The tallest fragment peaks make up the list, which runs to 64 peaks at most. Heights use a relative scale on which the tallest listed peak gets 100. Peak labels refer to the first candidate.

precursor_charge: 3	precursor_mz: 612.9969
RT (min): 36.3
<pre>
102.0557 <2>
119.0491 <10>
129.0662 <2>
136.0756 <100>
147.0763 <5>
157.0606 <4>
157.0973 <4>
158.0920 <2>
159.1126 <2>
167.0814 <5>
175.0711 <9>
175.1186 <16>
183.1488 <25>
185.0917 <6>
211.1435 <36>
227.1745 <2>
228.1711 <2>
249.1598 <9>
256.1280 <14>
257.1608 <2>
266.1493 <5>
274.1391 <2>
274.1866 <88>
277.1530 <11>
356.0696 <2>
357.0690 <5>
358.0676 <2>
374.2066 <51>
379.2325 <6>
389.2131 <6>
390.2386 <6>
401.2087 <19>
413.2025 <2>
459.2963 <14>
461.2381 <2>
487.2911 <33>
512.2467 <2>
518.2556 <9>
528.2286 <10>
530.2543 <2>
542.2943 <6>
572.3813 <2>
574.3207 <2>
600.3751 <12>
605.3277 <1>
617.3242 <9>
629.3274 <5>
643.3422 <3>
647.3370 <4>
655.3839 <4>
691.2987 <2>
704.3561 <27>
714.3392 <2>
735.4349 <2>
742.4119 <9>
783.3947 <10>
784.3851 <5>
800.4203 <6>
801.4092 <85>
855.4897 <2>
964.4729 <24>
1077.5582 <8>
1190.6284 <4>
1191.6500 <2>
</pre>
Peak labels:
- 175.1186: y1
- 274.1866: y2
- 389.2131: y3
- 518.2556: y4
- 617.3242: y5
- 704.3561: y6
- 801.4092: y7
- 401.2087: y7 2+
- 964.4729: y8
- 1077.5582: y9
- 1190.6284: y10
- 175.0711: b2
- 274.1391: b3
- 647.3370: b6
- 158.0920: y1-NH3
- 257.1608: y2-NH3
- 783.3947: y7-H2O
- 784.3851: y7-NH3
- 157.0606: b2-H2O
- 256.1280: b3-H2O
- 629.3274: b6-H2O
- 742.4119: b7-H2O
- 855.4897: b8-H2O
- 147.0763: a2
- 157.0973: internal-PS-CO
- 167.0814: internal-PS-H2O
- 183.1488: internal-PL-CO
- 185.0917: internal-PS
- 211.1435: internal-PL
- 227.1745: internal-LI
- 249.1598: internal-LY-CO
- 277.1530: internal-LY
- 374.2066: internal-PLY
- 390.2386: internal-LYL
- 413.2025: internal-PSVE
- 461.2381: internal-IYPS
- 487.2911: internal-PLYL
- 528.2286: internal-PSVEN[Deamidated]
- 600.3751: internal-PLYLI
- 102.0557: immonium E
- 136.0756: immonium Y
Sequence: SSVPLYLIYPSVEN[Deamidated]VR (confident)
Modified residues: deamidation on N14; Calculated mass: 1835.9669 Da; Error: +1.1 ppm; Intensity explained: 89%; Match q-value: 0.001; Precursor neutral mass: 1835.969 Da

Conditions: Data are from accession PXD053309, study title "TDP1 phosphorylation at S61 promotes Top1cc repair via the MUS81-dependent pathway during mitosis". Species: Homo sapiens. Peptides were generated by digestion with trypsin. Peptides were fragmented with HCD and the spectra were recorded on Q Exactive.